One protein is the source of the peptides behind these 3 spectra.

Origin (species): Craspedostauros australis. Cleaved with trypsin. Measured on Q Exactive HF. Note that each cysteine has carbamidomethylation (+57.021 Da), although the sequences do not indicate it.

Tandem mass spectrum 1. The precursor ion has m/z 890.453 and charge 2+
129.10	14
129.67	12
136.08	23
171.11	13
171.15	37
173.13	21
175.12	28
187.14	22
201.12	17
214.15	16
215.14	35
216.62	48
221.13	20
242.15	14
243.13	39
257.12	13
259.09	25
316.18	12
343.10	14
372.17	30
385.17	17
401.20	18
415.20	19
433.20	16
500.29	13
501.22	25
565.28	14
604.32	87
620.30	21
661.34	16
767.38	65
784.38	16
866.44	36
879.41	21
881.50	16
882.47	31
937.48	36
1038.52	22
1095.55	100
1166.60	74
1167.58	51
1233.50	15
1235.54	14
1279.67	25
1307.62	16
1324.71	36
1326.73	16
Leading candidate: IEEELAGTAVYPGAGFR
Reliability: 99%
Could also be: none
Peak annotations:
129.10	14	unknown
129.67	12	unknown
136.08	23	imm. Y
171.11	13	int. AV
171.15	37	unknown
173.13	21	unknown
175.12	28	y1+
187.14	22	unknown
201.12	17	unknown
214.15	16	unknown
215.14	35	a2+
216.62	48	unknown
221.13	20	unknown
242.15	14	int. LAG
243.13	39	b2+
257.12	13	unknown
259.09	25	int. EE
316.18	12	unknown
343.10	14	unknown
372.17	30	b3+
385.17	17	unknown
401.20	18	unknown
415.20	19	unknown
433.20	16	unknown
500.29	13	unknown
501.22	25	b4+
565.28	14	unknown
604.32	87	y6+
620.30	21	unknown
661.34	16	unknown
767.38	65	y7+
784.38	16	unknown
866.44	36	y8+
879.41	21	unknown
881.50	16	unknown
882.47	31	unknown
937.48	36	y9+
1038.52	22	y10+
1095.55	100	y11+
1166.60	74	y12+
1167.58	51	unknown
1233.50	15	unknown
1235.54	14	unknown
1279.67	25	y13+
1307.62	16	unknown
1324.71	36	unknown
1326.73	16	unknown

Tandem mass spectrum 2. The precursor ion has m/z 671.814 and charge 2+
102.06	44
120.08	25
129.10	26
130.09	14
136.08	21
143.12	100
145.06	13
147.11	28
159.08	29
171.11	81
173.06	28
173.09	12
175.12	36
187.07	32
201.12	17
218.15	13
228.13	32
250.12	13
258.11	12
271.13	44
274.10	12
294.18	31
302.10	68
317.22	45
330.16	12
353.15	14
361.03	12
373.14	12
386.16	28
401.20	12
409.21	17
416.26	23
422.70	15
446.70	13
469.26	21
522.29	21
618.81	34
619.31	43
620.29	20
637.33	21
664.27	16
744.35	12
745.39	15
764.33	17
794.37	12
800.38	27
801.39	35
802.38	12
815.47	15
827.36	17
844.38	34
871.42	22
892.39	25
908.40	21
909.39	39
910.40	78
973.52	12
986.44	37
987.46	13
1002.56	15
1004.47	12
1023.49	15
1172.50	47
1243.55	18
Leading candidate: VAGEDAYDLDFK
Reliability: 99%
Could also be: none
Peak annotations:
102.06	44	imm. E
120.08	25	imm. F
129.10	26	y1-H2O+
130.09	14	y1-NH3+
136.08	21	imm. Y
143.12	100	a2+
145.06	13	unknown
147.11	28	y1+
159.08	29	unknown
171.11	81	b2+
173.06	28	unknown
173.09	12	unknown
175.12	36	unknown
187.07	32	unknown
201.12	17	unknown
218.15	13	unknown
228.13	32	b3+
250.12	13	unknown
258.11	12	int. AGE
271.13	44	unknown
274.10	12	unknown
294.18	31	y2+
302.10	68	int. GED
317.22	45	unknown
330.16	12	unknown
353.15	14	unknown
361.03	12	unknown
373.14	12	int. AGED
386.16	28	unknown
401.20	12	unknown
409.21	17	y3+
416.26	23	unknown
422.70	15	unknown
446.70	13	unknown
469.26	21	unknown
522.29	21	y4+
618.81	34	unknown
619.31	43	y5-H2O+
620.29	20	y5-NH3+
637.33	21	unknown
664.27	16	unknown
744.35	12	unknown
745.39	15	unknown
764.33	17	unknown
794.37	12	unknown
800.38	27	y6+
801.39	35	unknown
802.38	12	unknown
815.47	15	unknown
827.36	17	unknown
844.38	34	unknown
871.42	22	y7+
892.39	25	unknown
908.40	21	unknown
909.39	39	unknown
910.40	78	unknown
973.52	12	unknown
986.44	37	y8+
987.46	13	unknown
1002.56	15	unknown
1004.47	12	unknown
1023.49	15	unknown
1172.50	47	y10+
1243.55	18	y11+

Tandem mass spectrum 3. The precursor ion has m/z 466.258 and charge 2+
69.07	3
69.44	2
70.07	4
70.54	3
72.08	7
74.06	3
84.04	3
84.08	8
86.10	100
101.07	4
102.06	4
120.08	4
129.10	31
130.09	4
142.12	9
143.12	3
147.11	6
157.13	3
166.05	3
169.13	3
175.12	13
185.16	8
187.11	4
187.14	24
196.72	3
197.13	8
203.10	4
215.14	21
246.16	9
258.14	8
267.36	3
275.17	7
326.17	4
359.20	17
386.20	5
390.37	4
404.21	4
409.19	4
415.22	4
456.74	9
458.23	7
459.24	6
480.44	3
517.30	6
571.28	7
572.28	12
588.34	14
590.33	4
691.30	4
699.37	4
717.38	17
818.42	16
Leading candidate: ITEAIEQK
Reliability: 99%
Could also be: none
Peak annotations:
69.07	3	unknown
69.44	2	unknown
70.07	4	unknown
70.54	3	unknown
72.08	7	unknown
74.06	3	imm. T
84.04	3	imm. E-H2O
84.08	8	imm. K-NH3
86.10	100	imm. L/I
101.07	4	imm. Q
102.06	4	imm. E
120.08	4	unknown
129.10	31	y1-H2O+
130.09	4	y1-NH3+
142.12	9	unknown
143.12	3	unknown
147.11	6	y1+
157.13	3	unknown
166.05	3	unknown
169.13	3	unknown
175.12	13	unknown
185.16	8	unknown
187.11	4	unknown
187.14	24	a2+
196.72	3	unknown
197.13	8	b2-H2O+
203.10	4	unknown
215.14	21	b2+
246.16	9	unknown
258.14	8	y2-NH3+
267.36	3	unknown
275.17	7	y2+
326.17	4	b3-H2O+
359.20	17	unknown
386.20	5	y3-H2O+
390.37	4	unknown
404.21	4	y3+
409.19	4	unknown
415.22	4	b4+
456.74	9	unknown
458.23	7	unknown
459.24	6	unknown
480.44	3	unknown
517.30	6	y4+
571.28	7	unknown
572.28	12	unknown
588.34	14	y5+
590.33	4	unknown
691.30	4	unknown
699.37	4	y6-H2O+
717.38	17	y6+
818.42	16	y7+

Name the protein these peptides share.
phosphopyruvate hydratase (CAUS1442_LOCUS7637, A0A7R9ZLN7).

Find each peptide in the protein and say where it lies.
VAGEDAYDLDFK (116-127), ITEAIEQK (196-203), IEEELAGTAVYPGAGFR (281-297).

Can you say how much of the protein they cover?
12%, that is 37 of 303 residues.